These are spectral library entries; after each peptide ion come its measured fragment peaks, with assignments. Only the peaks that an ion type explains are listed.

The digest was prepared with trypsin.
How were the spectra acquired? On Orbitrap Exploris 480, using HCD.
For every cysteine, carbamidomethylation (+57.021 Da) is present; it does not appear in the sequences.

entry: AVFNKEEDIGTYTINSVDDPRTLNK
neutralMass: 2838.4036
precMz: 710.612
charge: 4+
moz: [120.081,129.103,136.076,143.118,147.113,171.113,187.144,215.140,228.134,364.725,572.803,629.824,686.367,706.104,706.359,728.446,736.891,868.946,888.444,890.438,897.457,933.434,958.500,1046.521,1103.534,1144.591,1186.581,1258.642]
y: [34,39,62,88,15,43,19,11,13,100,17,62,42,10,14,88,68,15,30,20,39,69,28,21,11,14,12,20]
ion: ["imm F","y1-H2O","imm Y","a2","y1","b2","internal TI-CO","internal TI","internal IN","y6^2+","y10^2+","y11^2+","y12^2+","prec-H2O^4+","prec-NH3^4+","y6","y13^2+","y15^2+","y16-H2O^2+","y23^3+","y16^2+","b8","y8","b9","b10","y10","b11-H2O","y11"]
Assignment confidence: firm, 99%

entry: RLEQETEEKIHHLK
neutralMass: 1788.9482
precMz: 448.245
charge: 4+
moz: [101.071,102.055,110.071,129.103,130.087,147.113,270.192,399.236,452.774,508.291,517.298,527.295,567.824,656.339,868.418]
y: [12,49,15,100,15,21,24,27,9,12,9,21,22,9,12]
ion: ["imm Q","imm E","imm H","y1-H2O","y1-NH3","y1","b2","b3","y7^2+","y8-H2O^2+","y8^2+","b4","y9^2+","b5","b7-H2O"]
Assignment confidence: firm, 99%